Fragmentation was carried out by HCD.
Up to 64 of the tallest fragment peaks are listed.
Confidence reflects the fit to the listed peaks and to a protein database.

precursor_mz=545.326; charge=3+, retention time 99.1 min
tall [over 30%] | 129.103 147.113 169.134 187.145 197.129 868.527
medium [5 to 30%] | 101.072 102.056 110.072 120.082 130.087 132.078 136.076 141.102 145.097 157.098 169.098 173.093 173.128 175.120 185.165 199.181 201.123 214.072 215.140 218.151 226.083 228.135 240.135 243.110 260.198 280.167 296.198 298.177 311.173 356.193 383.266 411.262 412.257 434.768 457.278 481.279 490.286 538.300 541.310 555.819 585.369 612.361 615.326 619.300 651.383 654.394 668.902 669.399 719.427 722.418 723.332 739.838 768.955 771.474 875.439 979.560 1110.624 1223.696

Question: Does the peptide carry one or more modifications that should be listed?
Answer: No modifications to list.

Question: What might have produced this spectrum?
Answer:
* PVTIINQPSVKPAAAK (high, 99%)

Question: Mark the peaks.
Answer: Q immonium (101.072); y1-H2O (129.103); y1-NH3 (130.087); int. PA-CO (141.102); y3++ (145.097); y1 (147.113); int. PA (169.098); a2 (169.134); int. TI-CO (187.145); b2 (197.129); y2-NH3 (201.123); int. TI (215.140); y2 (218.151); int. IN (228.135); int. PAA (240.135); int. NQ (243.110); b3-H2O (280.167); b3 (298.177); int. PAAA (311.173); int. INQ (356.193); a4 (383.266); b4 (411.262); int. PSVK (412.257); y9++ (434.768); y5 (457.278); y10-NH3++ (490.286); y11++ (555.819); y6 (585.369); y12++ (612.361); y13++ (668.902); y13++ 13C (669.399); y14++ (719.427); y15++ (768.955); y8 (771.474); y9 (868.527); y10-NH3 (979.560); y11 (1110.624)

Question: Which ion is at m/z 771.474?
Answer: The ion observed at m/z 771.474 is y8. It represents the last 8 residues (SVKPAAAK), charge 1+.